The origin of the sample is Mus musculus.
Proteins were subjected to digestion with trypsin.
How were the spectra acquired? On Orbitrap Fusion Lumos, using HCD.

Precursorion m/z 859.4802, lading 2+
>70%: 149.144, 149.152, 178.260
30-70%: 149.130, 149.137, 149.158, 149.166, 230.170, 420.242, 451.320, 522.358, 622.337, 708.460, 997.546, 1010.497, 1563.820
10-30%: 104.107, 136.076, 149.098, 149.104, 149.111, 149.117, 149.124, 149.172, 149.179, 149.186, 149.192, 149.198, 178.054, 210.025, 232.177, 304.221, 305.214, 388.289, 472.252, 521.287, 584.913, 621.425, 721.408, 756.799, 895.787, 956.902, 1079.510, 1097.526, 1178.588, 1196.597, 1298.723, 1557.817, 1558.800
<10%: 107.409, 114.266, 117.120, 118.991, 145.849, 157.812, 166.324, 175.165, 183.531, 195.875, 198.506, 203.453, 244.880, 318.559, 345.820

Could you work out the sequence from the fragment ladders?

In neutral form, the 2+ precursor at m/z 859.4802 has a mass of 1716.946 Da.

y ions read from the C-terminal end; the starting point is water plus a proton (19.018):
y1 451.320: +432.302 = K(+304.21)
y2 522.358: +71.038 = A
y3 621.425: +99.067 = V
y4 708.460: +87.035 = S
y? 997.546: +289.086 = a gap that could be C(+57.02) + E
y? 1298.723: +301.177 = a gap that this step does not resolve
Taking the last y ion from MH+ leaves 419.23 = D with the terminal +304.21

b ladder as read from the N-terminus, with a proton (1.007) as the base:
b1 420.242: +419.235 = D with the terminal +304.21
b2 521.287: +101.045 = T
b3 622.337: +101.050 = T
b4 721.408: +99.071 = V
b? 1010.497: +289.089 = a gap that could be C(+57.02) + E
b? 1097.526: +87.029 = S
b? 1196.597: +99.071 = V
From the final b ion to the whole peptide (MH+ minus water): 503.35 = a gap that could be A + K(+304.21)

From these steps alone: (+304.21)-DTTV[gap 289.089]SVAK(+304.21).

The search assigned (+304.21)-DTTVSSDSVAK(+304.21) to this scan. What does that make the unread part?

- SSD: calculated 289.091, observed 289.089
Its calculated mass is 1716.939 Da, and the precursor gives 1716.946.

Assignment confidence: firm
Peak identities: intact tag 305.214, b1+ 420.242, y1+ 451.320, b2+ 521.287, y2+ 522.358, y3+ 621.425, b3+ 622.337, y4+ 708.460, b4+ 721.408, y7+ 997.546, b7+ 1010.497, b8-H2O+ 1079.510, b8+ 1097.526, b9-H2O+ 1178.588, b9+ 1196.597, y10+ 1298.723